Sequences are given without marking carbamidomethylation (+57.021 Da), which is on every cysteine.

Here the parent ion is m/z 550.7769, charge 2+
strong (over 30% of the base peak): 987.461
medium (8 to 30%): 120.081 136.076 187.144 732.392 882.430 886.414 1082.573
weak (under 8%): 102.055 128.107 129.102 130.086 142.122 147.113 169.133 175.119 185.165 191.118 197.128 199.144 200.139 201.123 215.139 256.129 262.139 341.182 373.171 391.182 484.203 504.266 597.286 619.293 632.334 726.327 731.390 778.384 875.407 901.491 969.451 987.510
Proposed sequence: ITN(-nh3)GLDLEDK (leaning, 70%)
Annotated peaks: 102.055 = imm E | 129.102 = y1-H2O | 130.086 = y1-NH3 | 147.113 = y1 | 187.144 = a2 | 197.128 = b2-H2O | 215.139 = b2 | 262.139 = y2 | 373.171 = y3-H2O | 391.182 = y3 | 504.266 = y4 | 597.286 = b6 | 619.293 = y5 | 886.414 = y8 | 969.451 = y9-H2O | 987.461 = y9

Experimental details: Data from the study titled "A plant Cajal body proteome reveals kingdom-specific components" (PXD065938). Biological source: Nicotiana benthamiana. Conditions of this sample: material: leaf nuclear fractions and isolated Cajal bodies; extract: fluorescence-activated sorted nuclei and particles, crosslink reversed; method: label-free, Orbitrap Exploris 480, top20 HCD; pooled peak list. Enzyme used for proteolysis: trypsin. Peaks come from MaxQuant's processed lists, in which most multiply charged fragments are given as 1+.